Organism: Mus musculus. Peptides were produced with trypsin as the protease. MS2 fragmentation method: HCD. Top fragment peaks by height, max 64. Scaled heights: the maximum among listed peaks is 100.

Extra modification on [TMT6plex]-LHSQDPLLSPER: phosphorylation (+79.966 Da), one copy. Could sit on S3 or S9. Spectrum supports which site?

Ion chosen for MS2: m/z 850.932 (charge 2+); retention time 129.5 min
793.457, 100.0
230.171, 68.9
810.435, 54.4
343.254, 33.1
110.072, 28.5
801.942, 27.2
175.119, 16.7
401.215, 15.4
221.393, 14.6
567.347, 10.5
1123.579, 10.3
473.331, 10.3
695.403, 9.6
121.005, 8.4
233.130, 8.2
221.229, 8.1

The peptide is [TMT6plex]-LHSQDPLLS[Phospho]PER; the site is S9. Evidence: b3 at 567.347, b4 at 695.403 and b5 at 810.435. Fits S9. Does not fit S3.

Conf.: confident, 99%
Fragment annotation: y1 (175.119), y3 (401.215), b1 (343.254), b3 (567.347), b4 (695.403), b5 (810.435), y7-H3PO4 (793.457), y10-H3PO4 (1123.579), parent-H3PO4++ (801.942), immonium H (110.072), whole tag (230.171)